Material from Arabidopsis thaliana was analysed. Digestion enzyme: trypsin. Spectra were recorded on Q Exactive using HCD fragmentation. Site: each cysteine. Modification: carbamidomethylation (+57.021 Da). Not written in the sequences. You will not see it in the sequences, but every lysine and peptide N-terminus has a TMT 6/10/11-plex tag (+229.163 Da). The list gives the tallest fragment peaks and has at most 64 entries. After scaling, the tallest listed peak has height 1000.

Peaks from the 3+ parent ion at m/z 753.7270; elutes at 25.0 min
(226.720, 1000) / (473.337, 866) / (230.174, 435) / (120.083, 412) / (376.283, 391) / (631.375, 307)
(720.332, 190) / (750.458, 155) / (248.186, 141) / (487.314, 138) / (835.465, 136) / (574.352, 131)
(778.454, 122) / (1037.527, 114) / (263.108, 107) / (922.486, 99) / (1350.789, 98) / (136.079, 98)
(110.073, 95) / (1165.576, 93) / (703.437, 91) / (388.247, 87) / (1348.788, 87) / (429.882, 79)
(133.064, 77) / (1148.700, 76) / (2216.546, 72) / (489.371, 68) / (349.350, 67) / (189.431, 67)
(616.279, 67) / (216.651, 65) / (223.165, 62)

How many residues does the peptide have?
17 residues in total.

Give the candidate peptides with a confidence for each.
{"ASVSGFGSDQFDETEPK": "99%"}

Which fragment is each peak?
473.34 y(2)
230.17 whole tag
120.08 Imm-F
376.28 y(1)
631.38 b(5)
750.46 a(6)
487.31 b(3)
835.47 b(7)
574.35 b(4)
778.45 b(6)
1037.53 b(9)
263.11 internal FD
922.49 b(8)
1165.58 b(10)
703.44 y(4)
388.25 b(2)